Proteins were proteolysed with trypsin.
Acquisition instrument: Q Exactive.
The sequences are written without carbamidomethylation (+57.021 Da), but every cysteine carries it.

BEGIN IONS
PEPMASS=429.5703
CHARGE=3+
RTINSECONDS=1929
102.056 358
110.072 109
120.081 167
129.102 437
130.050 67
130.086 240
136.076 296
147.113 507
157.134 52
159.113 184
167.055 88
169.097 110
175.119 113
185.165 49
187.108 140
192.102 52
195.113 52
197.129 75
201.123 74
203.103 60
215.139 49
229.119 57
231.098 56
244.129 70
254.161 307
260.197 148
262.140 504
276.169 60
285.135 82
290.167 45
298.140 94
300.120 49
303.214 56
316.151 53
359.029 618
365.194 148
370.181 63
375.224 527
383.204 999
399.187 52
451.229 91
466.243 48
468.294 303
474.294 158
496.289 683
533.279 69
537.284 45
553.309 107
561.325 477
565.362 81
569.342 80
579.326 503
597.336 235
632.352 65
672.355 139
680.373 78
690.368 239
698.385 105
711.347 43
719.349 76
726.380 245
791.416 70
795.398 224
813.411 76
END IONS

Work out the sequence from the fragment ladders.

From precursor m/z 429.5703 and charge 3+, the neutral mass comes to 1285.689 Da.

We read the y series from the C-terminus, starting from water plus a proton (19.018):
y1 147.113: +128.095 = K
y2 262.140: +115.027 = D
y3 375.224: +113.084 = L/I
y4 474.294: +99.070 = V
y5 561.325: +87.031 = S
y6 690.368: +129.043 = E
y7 791.416: +101.048 = T
Delta (MH+ - last y): 495.28 = a gap (residues unknown)

b series | from N-terminus | start H+ (1.007):
b2 254.161: +253.154 = possibly P + R (order not shown)
b3 383.204: +129.043 = E
b4 496.289: +113.085 = L/I
b5 597.336: +101.047 = T
b6 726.380: +129.044 = E
b7 813.411: +87.031 = S

That gives [gap 253.154]ELTESVLDK; these steps do not settle the rest. Each L may be isoleucine.

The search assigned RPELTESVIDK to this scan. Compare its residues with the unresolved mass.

RP accounts for the 253.154 gap (calc. 253.154).
Whole peptide: calculated 1285.688 Da, measured 1285.689.

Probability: 99%
Peak identities: imm(E) = 102.056; y1-H2O = 129.102; y1-NH3 = 130.086; y1 = 147.113; int. SV-CO = 159.113; int. SV-H2O = 169.097; int. SV = 187.108; int. LT-H2O = 197.129; int. ID-CO = 201.123; int. TE-CO = 203.103; int. LT = 215.139; int. ID = 229.119; int. TE = 231.098; y2-H2O = 244.129; b2 = 254.161; y2 = 262.140; b5-H2O^2+ = 290.167; int. ESV-H2O = 298.140; int. ESV = 316.151; b3-H2O = 365.194; y3 = 375.224; b3 = 383.204; a4 = 468.294; y4 = 474.294; b4 = 496.289; y5 = 561.325; a5 = 569.342; b5-H2O = 579.326; b5 = 597.336; y6-H2O = 672.355; y6 = 690.368; a6 = 698.385; b6 = 726.380; y7 = 791.416; b7-H2O = 795.398; b7 = 813.411